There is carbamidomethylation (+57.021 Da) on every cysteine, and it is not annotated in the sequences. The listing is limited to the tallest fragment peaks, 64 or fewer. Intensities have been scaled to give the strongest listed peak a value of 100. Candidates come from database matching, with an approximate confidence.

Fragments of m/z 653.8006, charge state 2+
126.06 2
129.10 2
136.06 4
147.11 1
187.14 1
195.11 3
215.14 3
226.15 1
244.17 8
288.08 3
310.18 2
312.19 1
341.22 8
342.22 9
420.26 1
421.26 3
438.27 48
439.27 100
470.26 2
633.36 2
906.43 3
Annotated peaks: 147.11 y(1) +K | 244.17 y(2) +P | 906.43 y(8) | 288.08 b(3) +N[Deamidated]GD | 129.10 y(1)-H2O | 226.15 y(2)-H2O
Candidate peptides:
1) N[Deamidated]GDICETSGKPK (85%)
Elemental formula: C52H87N15O22S
Theoretical neutral mass: 1305.5871 Da
Mass error: -0.3 ppm
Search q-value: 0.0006
Measured neutral mass: 1305.587 Da
Residues whose order the peaks leave open: N1-D3, C5-K10

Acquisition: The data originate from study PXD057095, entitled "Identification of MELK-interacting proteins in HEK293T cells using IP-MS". The sample under study is from Homo sapiens. Conditions of this sample: strain: HEK293T; material: cell lysate; extract: anti-FLAG immunoprecipitate, 3×FLAG peptide eluate; time: 48 h after transfection. Protein digestion was performed with trypsin. Spectra were recorded on Q Exactive HF using HCD fragmentation.